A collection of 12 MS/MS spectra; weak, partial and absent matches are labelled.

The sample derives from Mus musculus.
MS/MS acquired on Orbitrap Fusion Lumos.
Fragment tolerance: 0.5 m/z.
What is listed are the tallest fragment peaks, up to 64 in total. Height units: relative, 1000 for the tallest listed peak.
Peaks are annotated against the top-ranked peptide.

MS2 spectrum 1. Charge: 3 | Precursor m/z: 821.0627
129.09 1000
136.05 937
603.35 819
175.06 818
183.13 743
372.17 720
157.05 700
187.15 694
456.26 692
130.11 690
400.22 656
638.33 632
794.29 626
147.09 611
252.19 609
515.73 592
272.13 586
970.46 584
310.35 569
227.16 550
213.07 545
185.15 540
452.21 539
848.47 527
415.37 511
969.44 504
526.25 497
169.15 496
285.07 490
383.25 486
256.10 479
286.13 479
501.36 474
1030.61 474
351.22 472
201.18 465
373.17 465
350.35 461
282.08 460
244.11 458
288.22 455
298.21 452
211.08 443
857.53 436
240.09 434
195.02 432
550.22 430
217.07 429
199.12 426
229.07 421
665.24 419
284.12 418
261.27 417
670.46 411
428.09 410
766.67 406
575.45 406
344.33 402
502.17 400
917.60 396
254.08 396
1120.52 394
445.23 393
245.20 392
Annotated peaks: none made
Interpretation: not identified

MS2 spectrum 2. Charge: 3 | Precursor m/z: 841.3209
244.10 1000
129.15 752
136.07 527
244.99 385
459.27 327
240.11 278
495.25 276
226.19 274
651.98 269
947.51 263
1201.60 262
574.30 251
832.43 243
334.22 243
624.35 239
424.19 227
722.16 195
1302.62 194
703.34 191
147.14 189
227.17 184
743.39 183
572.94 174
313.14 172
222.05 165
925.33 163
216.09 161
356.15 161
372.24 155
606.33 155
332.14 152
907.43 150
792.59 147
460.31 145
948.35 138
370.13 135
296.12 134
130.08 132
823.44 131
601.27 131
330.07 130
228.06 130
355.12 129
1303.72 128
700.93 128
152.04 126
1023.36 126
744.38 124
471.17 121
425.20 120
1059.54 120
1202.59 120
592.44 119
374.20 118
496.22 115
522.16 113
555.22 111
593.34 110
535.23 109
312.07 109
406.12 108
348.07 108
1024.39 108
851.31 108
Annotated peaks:
129.15: y(1)-H2O
147.14: y(1)
240.11: b(2)
244.10: y(2)
372.24: y(3)
424.19: b(4)-H3PO4
459.27: y(4)
495.25: b(5)-H3PO4
496.22: b(5)-H3PO4 M+1
522.16: b(4)
574.30: y(5)
601.27: y(11)-H3PO4(2+) or y(16)(3+)
651.98: y(12)-H3PO4(2+)
700.93: y(12)(2+)
703.34: y(6)
722.16: b(6)
832.43: y(7)
851.31: b(7)
925.33: b(9)-H3PO4
947.51: y(8)
948.35: y(8) M+1
1023.36: b(9) or b(18)-H2O(2+)
Interpretation: [Ammonia-loss]-QKS[Phospho]DAEEDGVTGS[Phospho]QDEEDSKPK
Probability: 0.95
Modifications: ammonia loss on the N-terminus, phosphorylation on S3 and phosphorylation on S13
Elemental formula: C94H150N26O51P2
Theoretical neutral mass: 2520.9418 Da
Source protein: Calnexin (Canx, P35564)
Taxon: Mus musculus
Order not shown by the fragments: Q1-K2, S3-D4, A5-E6, D8-V10, T11-Q14

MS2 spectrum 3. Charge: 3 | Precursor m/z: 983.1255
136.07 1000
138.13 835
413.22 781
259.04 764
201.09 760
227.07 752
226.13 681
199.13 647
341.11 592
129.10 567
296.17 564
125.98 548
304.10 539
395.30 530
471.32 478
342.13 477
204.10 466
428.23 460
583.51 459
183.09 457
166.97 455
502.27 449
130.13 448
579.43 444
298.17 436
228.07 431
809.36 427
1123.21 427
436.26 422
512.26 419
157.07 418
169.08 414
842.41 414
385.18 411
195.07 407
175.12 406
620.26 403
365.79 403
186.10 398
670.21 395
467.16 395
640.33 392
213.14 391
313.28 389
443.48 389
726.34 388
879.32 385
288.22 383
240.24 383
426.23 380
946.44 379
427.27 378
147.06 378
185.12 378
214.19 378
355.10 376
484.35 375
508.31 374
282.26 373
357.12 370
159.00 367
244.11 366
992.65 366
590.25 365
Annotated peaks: none made
Interpretation: no peptide assigned

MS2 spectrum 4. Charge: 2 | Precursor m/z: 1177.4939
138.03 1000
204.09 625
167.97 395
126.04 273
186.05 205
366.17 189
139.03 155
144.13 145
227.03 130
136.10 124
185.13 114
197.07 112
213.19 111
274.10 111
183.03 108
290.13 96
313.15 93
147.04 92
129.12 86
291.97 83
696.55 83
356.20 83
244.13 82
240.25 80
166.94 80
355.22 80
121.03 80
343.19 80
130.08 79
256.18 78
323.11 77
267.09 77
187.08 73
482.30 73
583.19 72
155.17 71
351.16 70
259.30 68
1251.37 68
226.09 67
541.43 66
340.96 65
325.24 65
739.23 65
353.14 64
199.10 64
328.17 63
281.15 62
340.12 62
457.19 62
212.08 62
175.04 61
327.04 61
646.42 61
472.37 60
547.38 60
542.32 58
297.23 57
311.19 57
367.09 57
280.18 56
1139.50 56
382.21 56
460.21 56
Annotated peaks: none made
Interpretation: unassigned

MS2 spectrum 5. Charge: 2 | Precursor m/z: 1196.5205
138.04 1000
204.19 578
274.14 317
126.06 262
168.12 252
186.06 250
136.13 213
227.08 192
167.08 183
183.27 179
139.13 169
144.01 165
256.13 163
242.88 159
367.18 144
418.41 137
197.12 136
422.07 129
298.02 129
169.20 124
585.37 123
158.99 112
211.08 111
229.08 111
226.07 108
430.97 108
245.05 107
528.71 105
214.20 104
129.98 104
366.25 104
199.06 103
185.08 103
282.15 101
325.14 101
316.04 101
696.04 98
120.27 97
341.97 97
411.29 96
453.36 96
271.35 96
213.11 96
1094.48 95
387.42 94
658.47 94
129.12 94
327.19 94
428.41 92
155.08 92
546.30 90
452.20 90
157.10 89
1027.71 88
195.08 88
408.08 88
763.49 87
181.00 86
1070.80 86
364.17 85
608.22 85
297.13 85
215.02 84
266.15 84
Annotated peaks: none made
Interpretation: not identified

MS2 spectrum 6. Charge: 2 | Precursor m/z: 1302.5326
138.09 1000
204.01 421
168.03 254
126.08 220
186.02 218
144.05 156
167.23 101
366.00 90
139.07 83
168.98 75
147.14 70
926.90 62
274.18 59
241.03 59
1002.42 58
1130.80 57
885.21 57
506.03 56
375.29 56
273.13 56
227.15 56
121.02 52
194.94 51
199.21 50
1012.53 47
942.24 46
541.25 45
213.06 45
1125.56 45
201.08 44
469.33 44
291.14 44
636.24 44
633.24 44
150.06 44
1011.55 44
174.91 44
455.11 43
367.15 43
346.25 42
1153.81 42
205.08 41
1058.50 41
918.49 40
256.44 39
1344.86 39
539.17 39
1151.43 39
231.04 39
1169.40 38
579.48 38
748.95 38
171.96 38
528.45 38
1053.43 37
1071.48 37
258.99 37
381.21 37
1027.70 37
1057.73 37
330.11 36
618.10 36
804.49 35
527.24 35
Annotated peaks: none made
Interpretation: no peptide assigned

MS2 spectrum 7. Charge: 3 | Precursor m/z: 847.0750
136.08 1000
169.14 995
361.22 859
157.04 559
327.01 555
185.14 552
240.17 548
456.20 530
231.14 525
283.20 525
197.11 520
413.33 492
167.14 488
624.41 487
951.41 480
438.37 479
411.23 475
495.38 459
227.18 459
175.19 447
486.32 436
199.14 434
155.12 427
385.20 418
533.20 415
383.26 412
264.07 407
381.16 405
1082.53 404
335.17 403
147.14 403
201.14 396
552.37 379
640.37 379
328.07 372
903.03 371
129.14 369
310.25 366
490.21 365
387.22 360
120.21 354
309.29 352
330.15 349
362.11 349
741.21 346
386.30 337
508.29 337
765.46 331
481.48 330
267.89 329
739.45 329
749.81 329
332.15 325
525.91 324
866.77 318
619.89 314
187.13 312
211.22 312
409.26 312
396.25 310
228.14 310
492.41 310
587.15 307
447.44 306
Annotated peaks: none made
Interpretation: no confident match

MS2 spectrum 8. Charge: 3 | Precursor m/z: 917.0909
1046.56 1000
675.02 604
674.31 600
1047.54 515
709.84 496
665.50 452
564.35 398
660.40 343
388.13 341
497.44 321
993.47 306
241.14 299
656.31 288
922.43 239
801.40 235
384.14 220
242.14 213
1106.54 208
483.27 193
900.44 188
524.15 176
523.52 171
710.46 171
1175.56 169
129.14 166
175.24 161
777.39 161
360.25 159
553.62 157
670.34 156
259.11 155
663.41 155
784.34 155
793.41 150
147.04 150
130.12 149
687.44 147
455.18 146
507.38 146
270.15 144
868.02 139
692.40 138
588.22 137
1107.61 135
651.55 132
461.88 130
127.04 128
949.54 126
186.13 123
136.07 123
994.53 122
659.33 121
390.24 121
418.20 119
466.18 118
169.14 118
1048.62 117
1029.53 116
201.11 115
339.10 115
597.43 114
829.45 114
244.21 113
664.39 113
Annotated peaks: none made
Interpretation: unassigned

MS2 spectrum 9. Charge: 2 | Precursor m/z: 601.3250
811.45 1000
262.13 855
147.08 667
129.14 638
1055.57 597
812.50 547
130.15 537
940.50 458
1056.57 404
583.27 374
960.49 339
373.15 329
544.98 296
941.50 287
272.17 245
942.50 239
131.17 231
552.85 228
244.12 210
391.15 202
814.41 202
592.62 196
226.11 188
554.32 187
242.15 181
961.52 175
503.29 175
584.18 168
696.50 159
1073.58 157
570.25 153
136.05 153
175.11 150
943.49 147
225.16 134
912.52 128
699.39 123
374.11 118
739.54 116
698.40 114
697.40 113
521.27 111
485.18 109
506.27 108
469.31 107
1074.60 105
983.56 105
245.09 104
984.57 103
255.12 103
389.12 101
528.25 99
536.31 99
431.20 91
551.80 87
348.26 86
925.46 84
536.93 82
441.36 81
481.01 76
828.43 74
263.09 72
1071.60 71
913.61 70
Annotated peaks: none made
Interpretation: not identified

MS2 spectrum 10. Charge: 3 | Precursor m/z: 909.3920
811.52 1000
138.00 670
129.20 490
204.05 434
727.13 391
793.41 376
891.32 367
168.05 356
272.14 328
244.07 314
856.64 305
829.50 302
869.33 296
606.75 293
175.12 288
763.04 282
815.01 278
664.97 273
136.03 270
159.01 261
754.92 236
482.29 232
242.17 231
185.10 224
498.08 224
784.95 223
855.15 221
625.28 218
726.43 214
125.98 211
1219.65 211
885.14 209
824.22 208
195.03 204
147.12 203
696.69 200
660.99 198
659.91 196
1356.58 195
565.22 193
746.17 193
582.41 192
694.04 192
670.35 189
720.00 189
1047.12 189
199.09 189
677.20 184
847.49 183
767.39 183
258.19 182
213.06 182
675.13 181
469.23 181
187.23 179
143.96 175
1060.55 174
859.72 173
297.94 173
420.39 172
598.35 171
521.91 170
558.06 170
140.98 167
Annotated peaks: none made
Interpretation: none found

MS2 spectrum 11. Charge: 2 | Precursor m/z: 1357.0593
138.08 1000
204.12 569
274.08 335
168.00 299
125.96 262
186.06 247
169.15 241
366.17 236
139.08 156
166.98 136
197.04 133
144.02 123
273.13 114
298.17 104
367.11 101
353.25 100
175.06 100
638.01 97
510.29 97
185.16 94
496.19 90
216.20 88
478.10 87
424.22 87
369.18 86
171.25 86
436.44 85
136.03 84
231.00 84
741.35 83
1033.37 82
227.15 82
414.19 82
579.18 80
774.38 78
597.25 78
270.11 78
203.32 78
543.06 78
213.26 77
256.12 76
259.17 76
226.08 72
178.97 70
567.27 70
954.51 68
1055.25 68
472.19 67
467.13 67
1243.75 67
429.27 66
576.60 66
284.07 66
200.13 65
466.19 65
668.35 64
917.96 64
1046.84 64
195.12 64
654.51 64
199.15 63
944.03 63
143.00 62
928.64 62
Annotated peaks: none made
Interpretation: no confident match

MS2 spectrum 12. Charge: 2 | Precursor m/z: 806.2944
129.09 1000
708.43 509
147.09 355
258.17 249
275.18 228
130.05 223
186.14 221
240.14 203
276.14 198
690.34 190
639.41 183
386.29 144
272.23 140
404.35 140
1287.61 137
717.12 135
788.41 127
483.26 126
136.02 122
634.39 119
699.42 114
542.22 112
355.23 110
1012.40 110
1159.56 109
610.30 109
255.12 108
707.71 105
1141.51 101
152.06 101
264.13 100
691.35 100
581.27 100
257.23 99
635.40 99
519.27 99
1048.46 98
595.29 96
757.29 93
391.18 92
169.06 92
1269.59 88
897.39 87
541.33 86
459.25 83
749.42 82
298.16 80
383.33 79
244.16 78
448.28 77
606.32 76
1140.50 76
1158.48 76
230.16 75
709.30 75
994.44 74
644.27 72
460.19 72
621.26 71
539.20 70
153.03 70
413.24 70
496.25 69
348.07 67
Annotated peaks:
129.09: y(1)-H2O
147.09: y(1)
257.23: y(2)-H2O
258.17: y(2)-NH3
275.18: y(2)
386.29: y(3)-H2O
404.35: y(3)
448.28: y(7)-H2O(2+)
519.27: y(4)
699.42: b(5)
757.29: y(6) or b(6)-H3PO4
Interpretation: [Acetyl]-EEKCS[Phospho]RT[Phospho]GDEQK
Probability: 0.85
Next best: EEK[Acetyl]CS[Phospho]RT[Phospho]GDEQK (prob. 0.15)
The fragments leave the site open.
Modifications: acetylation on the N-terminus, phosphorylation on S5 and phosphorylation on T7
Elemental formula: C56H96N18O31P2S
Theoretical neutral mass: 1610.5685 Da
Order not shown by the fragments: E1-S5, R6-G8